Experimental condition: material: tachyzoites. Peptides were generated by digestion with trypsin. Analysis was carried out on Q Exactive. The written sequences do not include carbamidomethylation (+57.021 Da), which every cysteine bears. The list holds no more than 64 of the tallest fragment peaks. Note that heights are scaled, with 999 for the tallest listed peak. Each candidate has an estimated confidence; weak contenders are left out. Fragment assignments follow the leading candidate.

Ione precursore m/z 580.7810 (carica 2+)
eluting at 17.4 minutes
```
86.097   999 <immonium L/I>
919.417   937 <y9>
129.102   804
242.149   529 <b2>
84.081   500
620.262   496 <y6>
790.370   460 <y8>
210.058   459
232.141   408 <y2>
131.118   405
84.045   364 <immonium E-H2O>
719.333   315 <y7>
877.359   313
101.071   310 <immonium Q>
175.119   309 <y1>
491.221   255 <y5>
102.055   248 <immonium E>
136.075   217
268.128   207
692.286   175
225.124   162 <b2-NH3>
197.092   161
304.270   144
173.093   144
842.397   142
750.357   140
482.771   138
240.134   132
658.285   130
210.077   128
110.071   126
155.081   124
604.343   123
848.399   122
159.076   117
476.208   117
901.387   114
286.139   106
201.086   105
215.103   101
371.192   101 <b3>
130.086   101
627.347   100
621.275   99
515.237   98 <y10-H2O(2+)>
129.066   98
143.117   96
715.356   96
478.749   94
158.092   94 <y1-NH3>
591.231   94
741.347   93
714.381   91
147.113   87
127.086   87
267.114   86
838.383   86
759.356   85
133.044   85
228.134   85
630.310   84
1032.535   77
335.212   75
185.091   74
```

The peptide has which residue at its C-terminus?
That is arginine (R).

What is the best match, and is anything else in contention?
LQEAVESGDGR
Confidence in the match: 0.99

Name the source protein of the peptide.
Uncharacterized protein (TGGT1_226680, S7UXG0), residues 730 to 740.

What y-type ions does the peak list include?
y1, y2, y5, y6, y7, y8 and y9.

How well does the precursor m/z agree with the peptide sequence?
Calculated m/z 580.7807 implies an error of +0.4 ppm.

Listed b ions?
b2 and b3.